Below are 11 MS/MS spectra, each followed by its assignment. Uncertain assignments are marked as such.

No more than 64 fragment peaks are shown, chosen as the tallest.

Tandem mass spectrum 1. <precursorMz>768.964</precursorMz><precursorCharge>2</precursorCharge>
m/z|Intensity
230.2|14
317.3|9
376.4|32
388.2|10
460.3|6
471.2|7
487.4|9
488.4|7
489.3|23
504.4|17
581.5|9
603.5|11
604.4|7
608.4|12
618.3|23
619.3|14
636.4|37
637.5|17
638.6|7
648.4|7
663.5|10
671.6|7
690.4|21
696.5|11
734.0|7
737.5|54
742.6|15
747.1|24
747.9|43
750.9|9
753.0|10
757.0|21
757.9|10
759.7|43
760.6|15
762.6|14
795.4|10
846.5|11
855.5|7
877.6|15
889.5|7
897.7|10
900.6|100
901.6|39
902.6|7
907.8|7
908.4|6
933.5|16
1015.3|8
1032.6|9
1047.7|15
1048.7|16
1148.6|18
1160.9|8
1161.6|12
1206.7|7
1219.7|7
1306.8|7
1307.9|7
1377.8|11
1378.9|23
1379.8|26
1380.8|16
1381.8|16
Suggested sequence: no confident match

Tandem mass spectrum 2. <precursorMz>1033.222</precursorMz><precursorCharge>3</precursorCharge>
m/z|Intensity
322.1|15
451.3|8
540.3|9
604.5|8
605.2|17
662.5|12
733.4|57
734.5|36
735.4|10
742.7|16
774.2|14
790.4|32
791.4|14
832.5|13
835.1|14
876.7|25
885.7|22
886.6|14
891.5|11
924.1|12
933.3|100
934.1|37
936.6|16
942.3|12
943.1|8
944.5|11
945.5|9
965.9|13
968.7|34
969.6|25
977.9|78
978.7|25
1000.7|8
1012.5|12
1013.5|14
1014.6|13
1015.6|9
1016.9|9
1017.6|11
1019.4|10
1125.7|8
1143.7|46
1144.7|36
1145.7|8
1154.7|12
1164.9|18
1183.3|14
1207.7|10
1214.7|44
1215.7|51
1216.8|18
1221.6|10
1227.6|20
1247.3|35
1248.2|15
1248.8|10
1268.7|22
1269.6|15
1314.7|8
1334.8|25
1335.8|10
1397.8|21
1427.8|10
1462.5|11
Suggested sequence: no peptide assigned

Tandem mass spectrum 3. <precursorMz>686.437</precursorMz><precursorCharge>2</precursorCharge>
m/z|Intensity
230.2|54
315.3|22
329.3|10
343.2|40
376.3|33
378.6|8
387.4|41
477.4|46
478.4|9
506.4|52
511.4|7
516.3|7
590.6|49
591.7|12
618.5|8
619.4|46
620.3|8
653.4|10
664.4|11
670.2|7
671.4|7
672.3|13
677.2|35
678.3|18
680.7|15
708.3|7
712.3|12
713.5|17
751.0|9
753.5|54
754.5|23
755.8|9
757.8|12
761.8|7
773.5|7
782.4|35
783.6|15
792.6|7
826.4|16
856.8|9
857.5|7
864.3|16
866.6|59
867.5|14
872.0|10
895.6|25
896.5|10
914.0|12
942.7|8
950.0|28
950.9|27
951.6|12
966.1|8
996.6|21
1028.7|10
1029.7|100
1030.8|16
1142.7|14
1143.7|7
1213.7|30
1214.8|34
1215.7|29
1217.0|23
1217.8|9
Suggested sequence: (+229.16)-IYLYLTK(+229.16)
Match confidence: probable
Other possibilities: nothing close
Molecular formula: C62[13C]8H112N10[15N]2O15 | Calculated mass: 1370.8579 Da | Matched intensity: 53% | Bonds covered: 6 of 6 | Protein: Glycine--tRNA ligase (GARS1, P41250) | Species: Homo sapiens
Assignments:
ion	m/z
y(6)	1029.7
y(5)	866.6
y(4)	753.5
b(2)	506.4
y(3)	590.6
b(3)	619.4
y(2)	477.4
b(1)	343.2
b(4)	782.4
parent-H2O++	677.2
y(1)	376.3
b(5)	895.6
y(4) M+1	754.5
a(1)	315.3
b(6)	996.6
y(6) M+1	1030.8
y(5) M+1	867.5
y(3) M+1	591.7
b(5) M+1	896.5
b(3) M+1	620.3

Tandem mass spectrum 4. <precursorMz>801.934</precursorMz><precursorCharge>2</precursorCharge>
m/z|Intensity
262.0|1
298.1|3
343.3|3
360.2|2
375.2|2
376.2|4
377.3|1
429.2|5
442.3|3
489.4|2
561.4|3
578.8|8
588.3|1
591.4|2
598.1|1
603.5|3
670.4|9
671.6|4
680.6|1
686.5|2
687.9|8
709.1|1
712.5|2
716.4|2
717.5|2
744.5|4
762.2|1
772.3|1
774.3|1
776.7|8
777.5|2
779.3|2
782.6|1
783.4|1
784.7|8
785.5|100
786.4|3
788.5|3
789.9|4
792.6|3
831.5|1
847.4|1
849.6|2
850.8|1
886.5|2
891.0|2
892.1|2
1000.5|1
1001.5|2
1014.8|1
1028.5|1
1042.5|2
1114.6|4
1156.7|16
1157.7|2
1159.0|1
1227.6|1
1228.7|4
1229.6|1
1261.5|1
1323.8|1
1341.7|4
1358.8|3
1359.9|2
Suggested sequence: not identified

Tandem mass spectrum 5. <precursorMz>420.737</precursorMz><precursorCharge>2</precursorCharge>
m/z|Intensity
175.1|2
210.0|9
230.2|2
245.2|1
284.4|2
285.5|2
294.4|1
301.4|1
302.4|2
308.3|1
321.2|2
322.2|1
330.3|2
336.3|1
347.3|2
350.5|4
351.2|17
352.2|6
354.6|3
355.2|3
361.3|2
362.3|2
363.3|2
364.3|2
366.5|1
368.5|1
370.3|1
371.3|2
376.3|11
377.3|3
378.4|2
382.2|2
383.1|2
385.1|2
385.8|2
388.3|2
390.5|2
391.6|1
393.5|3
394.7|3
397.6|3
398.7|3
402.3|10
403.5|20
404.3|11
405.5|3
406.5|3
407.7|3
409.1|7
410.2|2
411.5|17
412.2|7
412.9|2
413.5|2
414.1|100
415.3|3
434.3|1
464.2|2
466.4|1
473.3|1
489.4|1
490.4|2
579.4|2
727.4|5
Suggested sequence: unidentified

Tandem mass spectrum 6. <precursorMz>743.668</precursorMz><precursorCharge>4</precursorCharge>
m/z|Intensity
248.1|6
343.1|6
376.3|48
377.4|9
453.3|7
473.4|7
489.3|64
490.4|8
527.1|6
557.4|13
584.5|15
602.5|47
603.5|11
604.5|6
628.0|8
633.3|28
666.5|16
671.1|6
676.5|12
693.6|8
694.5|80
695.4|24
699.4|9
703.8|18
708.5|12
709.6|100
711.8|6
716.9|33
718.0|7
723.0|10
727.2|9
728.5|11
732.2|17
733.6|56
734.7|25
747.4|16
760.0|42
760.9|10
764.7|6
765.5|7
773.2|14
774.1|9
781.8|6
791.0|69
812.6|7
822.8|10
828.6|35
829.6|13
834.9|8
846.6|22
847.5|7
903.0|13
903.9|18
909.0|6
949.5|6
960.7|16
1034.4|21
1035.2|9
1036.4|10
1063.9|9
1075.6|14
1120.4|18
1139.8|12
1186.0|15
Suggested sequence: unassigned

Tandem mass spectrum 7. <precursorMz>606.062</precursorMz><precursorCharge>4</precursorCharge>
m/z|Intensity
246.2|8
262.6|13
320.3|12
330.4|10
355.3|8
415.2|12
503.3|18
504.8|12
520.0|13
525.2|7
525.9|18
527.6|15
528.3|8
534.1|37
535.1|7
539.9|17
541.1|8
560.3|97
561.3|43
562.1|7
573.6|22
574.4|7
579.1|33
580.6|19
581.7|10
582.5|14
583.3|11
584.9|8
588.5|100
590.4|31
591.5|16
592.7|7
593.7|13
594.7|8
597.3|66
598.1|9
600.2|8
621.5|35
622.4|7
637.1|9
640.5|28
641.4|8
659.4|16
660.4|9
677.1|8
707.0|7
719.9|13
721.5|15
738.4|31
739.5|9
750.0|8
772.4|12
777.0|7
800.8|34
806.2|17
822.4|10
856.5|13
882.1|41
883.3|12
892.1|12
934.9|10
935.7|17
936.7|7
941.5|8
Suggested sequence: not identified

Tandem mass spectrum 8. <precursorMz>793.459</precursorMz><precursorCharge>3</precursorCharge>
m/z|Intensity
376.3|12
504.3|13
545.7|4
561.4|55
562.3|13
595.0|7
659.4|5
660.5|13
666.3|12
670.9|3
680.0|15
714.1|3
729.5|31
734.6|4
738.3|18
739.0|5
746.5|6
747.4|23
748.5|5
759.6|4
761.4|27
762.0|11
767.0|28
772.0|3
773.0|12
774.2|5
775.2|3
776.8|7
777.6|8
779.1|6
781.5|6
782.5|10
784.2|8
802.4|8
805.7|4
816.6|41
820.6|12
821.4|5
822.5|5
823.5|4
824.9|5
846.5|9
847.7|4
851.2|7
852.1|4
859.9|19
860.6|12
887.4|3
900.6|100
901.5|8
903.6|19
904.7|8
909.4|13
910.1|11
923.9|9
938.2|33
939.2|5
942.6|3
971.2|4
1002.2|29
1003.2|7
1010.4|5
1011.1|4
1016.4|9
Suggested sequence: none found

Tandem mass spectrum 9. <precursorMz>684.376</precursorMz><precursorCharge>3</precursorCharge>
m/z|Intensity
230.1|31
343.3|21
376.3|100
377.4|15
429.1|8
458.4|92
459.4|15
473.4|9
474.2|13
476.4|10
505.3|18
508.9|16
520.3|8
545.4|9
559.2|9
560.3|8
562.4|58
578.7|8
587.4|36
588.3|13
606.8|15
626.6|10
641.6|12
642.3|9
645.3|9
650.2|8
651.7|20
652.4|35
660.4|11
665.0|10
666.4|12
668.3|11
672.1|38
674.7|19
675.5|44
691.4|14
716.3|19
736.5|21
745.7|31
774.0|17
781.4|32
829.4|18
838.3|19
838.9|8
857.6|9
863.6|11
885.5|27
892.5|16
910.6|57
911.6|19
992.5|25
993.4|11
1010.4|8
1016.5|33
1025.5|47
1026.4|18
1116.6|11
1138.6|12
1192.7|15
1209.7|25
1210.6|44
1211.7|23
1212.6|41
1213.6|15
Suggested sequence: unidentified

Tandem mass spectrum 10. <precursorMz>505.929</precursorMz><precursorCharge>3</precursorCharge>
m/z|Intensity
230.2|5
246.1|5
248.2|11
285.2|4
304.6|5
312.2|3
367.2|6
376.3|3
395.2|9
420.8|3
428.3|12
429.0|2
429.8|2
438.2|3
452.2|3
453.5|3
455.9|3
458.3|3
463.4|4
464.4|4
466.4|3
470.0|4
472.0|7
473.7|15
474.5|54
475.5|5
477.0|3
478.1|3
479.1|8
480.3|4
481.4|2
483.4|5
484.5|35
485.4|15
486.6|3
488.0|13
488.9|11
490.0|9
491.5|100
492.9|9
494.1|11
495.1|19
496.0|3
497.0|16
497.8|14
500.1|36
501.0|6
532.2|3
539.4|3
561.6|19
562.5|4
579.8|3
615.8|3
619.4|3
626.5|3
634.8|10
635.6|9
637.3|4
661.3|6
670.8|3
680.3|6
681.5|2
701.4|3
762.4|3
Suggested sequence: not identified

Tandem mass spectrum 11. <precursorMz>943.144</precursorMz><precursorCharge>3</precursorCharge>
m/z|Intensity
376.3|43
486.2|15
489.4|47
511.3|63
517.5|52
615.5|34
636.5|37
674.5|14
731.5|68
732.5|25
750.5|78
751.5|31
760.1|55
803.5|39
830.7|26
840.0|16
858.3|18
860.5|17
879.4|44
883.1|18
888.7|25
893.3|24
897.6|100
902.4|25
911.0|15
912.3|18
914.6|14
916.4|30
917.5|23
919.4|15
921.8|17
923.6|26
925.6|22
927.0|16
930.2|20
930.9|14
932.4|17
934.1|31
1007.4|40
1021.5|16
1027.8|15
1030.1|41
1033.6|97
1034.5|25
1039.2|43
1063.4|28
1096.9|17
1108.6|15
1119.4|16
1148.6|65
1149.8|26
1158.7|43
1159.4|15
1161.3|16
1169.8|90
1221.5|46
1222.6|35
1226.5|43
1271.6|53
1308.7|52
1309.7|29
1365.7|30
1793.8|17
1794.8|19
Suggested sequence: (+229.16)-LYIQLQC(+57.02)C(+57.02)LEM(+15.99)YTTEM(+15.99)LK(+229.16)
Match confidence: favoured
Other possibilities: (+229.16)-VVVC(+57.02)QDENGYTANDC(+57.02)VERIK(+229.16) (outside chance)
More than one peptide fits the precursor and some of the fragments.
Assignments (best match):
ion	m/z
b(7)	1148.6
b(8)	1308.7
y(2)	489.4
y(1)	376.3
b(17)++	1226.5
y(3)	636.5
b(8) M+1	1309.7
b(7) M+1	1149.8
b(5)	860.5
b(16)-H2O++ or y(16)++	1161.3
b(12)++	930.9

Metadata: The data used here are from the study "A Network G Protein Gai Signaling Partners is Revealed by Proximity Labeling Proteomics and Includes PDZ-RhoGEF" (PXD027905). The sample comes from Homo sapiens. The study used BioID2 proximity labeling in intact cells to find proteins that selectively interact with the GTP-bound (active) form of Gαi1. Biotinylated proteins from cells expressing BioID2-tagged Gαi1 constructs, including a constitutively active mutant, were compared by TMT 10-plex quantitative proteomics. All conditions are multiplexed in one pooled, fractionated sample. For digestion, trypsin was used. Instrument: Orbitrap Fusion (fragmentation by CID). Expect fragment mass errors of up to 0.5 m/z.